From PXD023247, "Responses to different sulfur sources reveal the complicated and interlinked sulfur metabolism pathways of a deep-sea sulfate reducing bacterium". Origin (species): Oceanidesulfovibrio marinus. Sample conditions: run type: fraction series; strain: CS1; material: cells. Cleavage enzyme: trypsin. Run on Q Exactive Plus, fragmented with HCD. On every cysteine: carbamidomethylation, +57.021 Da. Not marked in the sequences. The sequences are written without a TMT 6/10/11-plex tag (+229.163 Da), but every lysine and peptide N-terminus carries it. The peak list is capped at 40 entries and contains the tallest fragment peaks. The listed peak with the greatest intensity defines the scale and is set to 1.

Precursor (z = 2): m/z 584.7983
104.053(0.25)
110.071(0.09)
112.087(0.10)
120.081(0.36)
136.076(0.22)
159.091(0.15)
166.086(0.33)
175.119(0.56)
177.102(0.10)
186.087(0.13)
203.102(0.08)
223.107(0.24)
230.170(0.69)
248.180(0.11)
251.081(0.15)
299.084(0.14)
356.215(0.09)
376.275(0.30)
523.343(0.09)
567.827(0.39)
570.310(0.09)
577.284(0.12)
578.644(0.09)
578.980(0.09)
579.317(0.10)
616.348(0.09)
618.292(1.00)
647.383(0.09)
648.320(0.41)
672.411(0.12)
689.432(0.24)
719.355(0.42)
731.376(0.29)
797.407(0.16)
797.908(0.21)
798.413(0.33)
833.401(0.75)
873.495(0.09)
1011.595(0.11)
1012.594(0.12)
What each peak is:
mz,ion
166.086,y1 +F
223.107,y2 +G
577.284,b3 +EMS
648.320,b4 +A
719.355,b5 +A
833.401,b6 +N
104.053,immonium M
120.081,immonium F
230.170,whole tag
Putative peptide: EMSAANLGF (very strong)
Modified residues: only the fixed ones
Calculated mass: 1167.5797 Da
Precursor error: +2.0 ppm
Explained intensity: 38%
Bond coverage: 6 of 8
From protein: ATP-dependent Clp protease ATP-binding subunit ClpA (clpA, A0A6P1ZJ79)
Position in protein: 610-618
Taxon: Oceanidesulfovibrio marinus